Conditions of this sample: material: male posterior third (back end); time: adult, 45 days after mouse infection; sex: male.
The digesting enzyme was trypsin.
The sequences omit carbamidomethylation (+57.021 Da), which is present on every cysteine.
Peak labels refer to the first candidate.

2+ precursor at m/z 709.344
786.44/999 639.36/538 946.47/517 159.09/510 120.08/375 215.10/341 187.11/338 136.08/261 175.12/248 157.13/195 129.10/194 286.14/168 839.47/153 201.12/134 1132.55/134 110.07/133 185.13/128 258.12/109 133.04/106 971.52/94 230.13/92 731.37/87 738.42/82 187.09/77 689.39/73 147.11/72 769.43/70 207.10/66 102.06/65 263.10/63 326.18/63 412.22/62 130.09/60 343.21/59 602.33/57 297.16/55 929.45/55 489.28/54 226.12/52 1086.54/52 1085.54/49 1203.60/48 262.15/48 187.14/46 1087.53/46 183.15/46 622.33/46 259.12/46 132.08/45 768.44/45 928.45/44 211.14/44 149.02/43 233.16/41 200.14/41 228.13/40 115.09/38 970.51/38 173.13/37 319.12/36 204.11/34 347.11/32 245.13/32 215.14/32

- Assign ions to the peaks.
  * 175.12 = y1
* 262.15 = y2
* 489.28 = y4
* 689.39 = y6
* 786.44 = y7
* 946.47 = y8
* 1132.55 = y9
* 1203.60 = y10
* 215.10 = b2
* 286.14 = b3
* 245.13 = y2-NH3
* 768.44 = y7-H2O
* 929.45 = y8-NH3
* 187.11 = a2
* 173.13 = internal SL-CO
* 200.14 = internal LN-CO
* 201.12 = internal SL
* 228.13 = internal LN
* 230.13 = internal AW-CO
* 258.12 = internal AW
* 412.22 = internal PSLN
* 133.04 = immonium C(cam)
* 159.09 = immonium W

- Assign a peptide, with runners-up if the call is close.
  DVAWCPSLNISR, fairly high
Likely interfering peptide: ALFDMTVPQAPAR [z=2] - b2 185.13, y3 343.21, y6 639.36, y7 738.42, y8 839.47, y9 970.51, y10 1085.54